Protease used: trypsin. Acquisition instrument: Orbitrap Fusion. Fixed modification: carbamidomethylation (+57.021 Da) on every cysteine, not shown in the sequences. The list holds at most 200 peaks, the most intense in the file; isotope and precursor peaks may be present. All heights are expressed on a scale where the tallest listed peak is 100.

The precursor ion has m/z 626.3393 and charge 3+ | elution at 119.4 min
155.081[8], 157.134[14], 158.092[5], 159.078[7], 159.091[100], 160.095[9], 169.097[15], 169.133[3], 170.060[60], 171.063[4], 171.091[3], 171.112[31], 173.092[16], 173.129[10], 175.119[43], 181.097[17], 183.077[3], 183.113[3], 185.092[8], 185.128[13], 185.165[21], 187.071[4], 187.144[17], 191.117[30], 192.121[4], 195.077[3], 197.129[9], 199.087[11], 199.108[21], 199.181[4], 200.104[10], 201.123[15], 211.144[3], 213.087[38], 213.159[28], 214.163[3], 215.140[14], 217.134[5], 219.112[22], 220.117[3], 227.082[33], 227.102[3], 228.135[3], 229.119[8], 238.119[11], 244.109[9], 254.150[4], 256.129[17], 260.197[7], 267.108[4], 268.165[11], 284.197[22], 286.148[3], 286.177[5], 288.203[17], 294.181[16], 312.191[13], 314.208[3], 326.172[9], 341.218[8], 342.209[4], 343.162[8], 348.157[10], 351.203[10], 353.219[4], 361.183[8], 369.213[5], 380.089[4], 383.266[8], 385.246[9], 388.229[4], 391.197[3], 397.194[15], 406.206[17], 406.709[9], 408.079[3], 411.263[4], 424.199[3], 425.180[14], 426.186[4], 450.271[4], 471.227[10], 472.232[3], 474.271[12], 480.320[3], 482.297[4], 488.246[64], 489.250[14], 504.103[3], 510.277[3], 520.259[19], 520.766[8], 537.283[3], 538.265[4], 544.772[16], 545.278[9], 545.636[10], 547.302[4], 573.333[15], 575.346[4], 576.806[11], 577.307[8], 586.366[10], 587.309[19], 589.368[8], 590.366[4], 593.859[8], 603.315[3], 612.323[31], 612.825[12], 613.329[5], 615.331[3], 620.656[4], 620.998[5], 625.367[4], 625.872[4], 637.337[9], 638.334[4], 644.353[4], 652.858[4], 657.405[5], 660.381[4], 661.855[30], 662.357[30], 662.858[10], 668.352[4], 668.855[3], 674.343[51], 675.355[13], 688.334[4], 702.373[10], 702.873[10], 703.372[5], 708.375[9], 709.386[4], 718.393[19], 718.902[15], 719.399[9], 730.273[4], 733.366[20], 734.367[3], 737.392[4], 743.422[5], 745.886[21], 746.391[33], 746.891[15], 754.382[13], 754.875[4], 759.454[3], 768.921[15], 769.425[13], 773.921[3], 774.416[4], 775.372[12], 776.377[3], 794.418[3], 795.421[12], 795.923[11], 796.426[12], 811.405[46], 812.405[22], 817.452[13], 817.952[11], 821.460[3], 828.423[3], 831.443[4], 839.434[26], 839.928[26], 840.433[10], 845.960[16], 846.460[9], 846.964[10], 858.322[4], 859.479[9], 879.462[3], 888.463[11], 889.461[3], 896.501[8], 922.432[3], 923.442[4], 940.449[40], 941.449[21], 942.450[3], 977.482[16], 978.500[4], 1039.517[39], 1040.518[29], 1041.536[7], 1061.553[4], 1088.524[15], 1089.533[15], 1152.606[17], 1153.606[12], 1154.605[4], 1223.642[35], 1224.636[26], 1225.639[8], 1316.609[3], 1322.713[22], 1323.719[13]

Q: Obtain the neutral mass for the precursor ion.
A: 1875.996 Da, which is the difference m/z − 1.00728 multiplied by 3.

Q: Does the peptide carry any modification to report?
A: Negative.

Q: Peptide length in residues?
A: A total of 17 residues.

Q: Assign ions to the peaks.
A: 175.119 y1, 391.197 y3, 488.246 y4, 587.309 y5, 674.343 y6, 811.405 y7, 406.206 y7++, 940.449 y8, 1039.517 y9, 520.259 y9++, 1152.606 y10, 576.806 y10++, 1223.642 y11, 612.323 y11++, 1322.713 y12, 661.855 y12++, 718.393 y13++, 768.921 y14++, 817.452 y15++, 845.960 y16++, 244.109 b2, 158.092 y1-NH3, 286.148 y2-H2O, 471.227 y4-NH3, 397.194 y7-H2O++, 922.432 y8-H2O, 603.315 y11-H2O++, 652.858 y12-H2O++, 424.199 b4-H2O, 537.283 b5-H2O, 620.656 p-NH3+++, 238.119 int(GPT-H2O), 256.129 int(GPT), 284.197 int(IVA), 294.181 int(PTI-H2O), 312.191 int(PTI), 314.208 int(TIV), 369.213 int(GPTI), 383.266 int(VAIV), 385.246 int(TIVA), 411.263 int(PTIV), 482.297 int(PTIVA), 159.091 imm. W, 160.095 imm. W M+1, 406.709 y7++ M+1, 472.232 y4-NH3 M+1, 489.250 y4 M+1, 577.307 y10++ M+1, 612.825 y11++ M+1, 613.329 y11++ M+2, 662.357 y12++ M+1, 662.858 y12++ M+2, 769.425 y14++ M+1, 812.405 y7 M+1, 817.952 y15++ M+1, 846.460 y16++ M+1, 846.964 y16++ M+2, 923.442 y8-H2O M+1, 941.449 y8 M+1, 942.450 y8 M+2, 1040.518 y9 M+1, 1153.606 y10 M+1, 1154.605 y10 M+2, 1224.636 y11 M+1, 1225.639 y11 M+2, 1323.719 y12 M+1

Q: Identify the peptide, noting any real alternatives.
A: WGPTIVAIVEHSVPSER (high)

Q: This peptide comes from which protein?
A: Probable branched-chain-amino-acid aminotransferase (SPOA0291, Q5LKT8, Ruegeria pomeroyi), residues 133 to 149.

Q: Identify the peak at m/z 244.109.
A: At m/z 244.109: b2, corresponding to the first 2 residues (WG), charge 1+.

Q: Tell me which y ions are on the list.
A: y1, y3, y4, y5, y6, y7, y8, y9, y10, y11, y12, y13, y14, y15 and y16.

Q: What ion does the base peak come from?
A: The peak at m/z 159.091 belongs to imm. W, i.e. the immonium ion of tryptophan.